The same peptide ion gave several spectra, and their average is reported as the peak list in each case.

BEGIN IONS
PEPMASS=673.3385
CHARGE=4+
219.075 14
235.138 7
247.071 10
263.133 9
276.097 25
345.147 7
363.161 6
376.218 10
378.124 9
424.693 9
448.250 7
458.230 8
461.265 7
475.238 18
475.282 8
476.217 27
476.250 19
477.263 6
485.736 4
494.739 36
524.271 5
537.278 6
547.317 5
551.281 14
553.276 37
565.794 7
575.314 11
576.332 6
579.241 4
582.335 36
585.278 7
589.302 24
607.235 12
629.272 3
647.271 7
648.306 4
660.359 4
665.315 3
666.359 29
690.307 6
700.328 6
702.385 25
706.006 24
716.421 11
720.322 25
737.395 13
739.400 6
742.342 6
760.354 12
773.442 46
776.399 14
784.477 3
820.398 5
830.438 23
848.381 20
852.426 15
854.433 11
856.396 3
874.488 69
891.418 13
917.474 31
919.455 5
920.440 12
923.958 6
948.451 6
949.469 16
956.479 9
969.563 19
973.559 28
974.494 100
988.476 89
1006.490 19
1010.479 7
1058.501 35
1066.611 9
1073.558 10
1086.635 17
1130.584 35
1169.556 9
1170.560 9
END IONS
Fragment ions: y5 553.276, y6 666.359, y7 737.395, y8 852.426, y9 949.469, y9^2 475.238, y10 1006.490, y11 1169.556, y11^2 585.278, y17^2 923.958, y20^2 1058.501, y20^3 706.006, b3 363.161, b4 476.250, b5 575.314, y10-H2O 988.476, y10-H2O^2 494.739, b3-H2O 345.147, b4-H2O 458.230, a4 448.250, a5 547.317, int. PGDAEH 607.235, y11 M+1 1170.560
Leading candidate: FQSLVPGDAEHIQVYGPDALGSHPR (0.90)
PTMs: none; Calculated mass: 2689.3249 Da; Cleavages seen: 11 of 24; Stretches of unproven order: F1-S3, P6-D8, A9-V14, G21-R25

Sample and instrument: The sample derives from Zea mays. The fragments were produced by CID.